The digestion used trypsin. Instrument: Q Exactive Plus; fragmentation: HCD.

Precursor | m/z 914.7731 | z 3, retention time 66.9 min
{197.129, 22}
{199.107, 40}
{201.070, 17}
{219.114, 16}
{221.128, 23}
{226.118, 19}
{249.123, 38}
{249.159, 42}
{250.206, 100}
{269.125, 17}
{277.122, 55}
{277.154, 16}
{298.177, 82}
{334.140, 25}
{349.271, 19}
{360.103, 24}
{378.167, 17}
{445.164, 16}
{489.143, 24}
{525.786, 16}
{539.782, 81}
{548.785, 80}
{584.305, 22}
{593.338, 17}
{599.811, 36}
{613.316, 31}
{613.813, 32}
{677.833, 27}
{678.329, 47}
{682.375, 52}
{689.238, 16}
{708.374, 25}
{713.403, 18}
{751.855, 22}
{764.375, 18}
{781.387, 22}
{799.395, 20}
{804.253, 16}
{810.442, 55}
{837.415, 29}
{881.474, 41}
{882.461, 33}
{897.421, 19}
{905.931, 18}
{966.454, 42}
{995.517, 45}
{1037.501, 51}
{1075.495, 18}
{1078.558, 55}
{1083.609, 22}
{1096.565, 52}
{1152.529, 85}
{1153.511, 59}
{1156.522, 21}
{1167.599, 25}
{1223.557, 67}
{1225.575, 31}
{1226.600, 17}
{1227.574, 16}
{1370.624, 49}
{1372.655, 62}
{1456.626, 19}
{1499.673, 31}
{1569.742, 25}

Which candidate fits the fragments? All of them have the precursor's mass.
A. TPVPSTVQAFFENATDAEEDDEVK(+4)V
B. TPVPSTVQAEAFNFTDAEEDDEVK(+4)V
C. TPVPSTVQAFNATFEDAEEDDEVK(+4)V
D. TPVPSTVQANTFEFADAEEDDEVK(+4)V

Answer: D, TPVPSTVQANTFEFADAEEDDEVK(+4)V. How many b and y ions match? 13 for A, 13 for B, 13 for C and 19 for D.

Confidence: 0.98
Assignments: internal PV 197.13, b(2) 199.11, internal FA 219.11, internal TF-CO 221.13, internal TF 249.12, y(2) 250.21, b(3) 298.18, internal FAD 334.14, y(3) 349.27, internal EDD 360.10, internal TFE 378.17, internal EEDD 489.14, internal PSTVQA 584.31, y(5) 593.34, b(7) 682.38, y(6) 708.37, b(8) 810.44, y(7) 837.42, b(9) 881.47, y(8) 966.45, b(10) 995.52, y(9) 1037.50, b(11)-H2O 1078.56, b(11) 1096.57, y(10) 1152.53, y(11) 1223.56, b(12)-NH3 1226.60, y(12) 1370.62, b(13) 1372.66, y(13) 1499.67